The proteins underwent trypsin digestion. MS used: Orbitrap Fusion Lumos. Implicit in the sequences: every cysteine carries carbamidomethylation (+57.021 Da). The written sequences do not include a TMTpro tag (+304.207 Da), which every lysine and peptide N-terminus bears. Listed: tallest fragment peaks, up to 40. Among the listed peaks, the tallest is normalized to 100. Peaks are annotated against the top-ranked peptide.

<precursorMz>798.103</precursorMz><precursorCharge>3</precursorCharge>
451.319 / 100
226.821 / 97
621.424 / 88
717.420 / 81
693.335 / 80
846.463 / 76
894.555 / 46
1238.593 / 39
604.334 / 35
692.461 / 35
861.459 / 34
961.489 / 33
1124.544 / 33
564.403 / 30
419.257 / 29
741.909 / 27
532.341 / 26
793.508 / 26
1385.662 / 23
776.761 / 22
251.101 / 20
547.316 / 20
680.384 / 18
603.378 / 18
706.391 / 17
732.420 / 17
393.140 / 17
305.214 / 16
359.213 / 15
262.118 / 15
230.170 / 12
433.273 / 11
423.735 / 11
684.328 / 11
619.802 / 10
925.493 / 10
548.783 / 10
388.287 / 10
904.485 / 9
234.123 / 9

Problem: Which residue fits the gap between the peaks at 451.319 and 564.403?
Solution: Observed difference: 113.084. Matching residue: leucine or isoleucine (L/I). Residue mass: 113.084.

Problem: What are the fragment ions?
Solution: 451.319: y1, 564.403: y2, 621.424: y3, 692.461: y4, 793.508: y5, 894.555: y6, 419.257: b1, 547.316: b3, 604.334: b4, 717.420: b5, 846.463: b6, 961.489: b7, 1124.544: b8, 1238.593: b9, 1385.662: b10, 234.123: int(NF-CO), 262.118: int(NF), 393.140: int(N(deam)YN), 305.214: intact tag

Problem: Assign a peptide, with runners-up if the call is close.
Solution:
1. NGAGIEN(deam)YNFITTAGLK (confident, 98%)

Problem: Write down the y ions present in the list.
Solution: y1, y2, y3, y4, y5 and y6.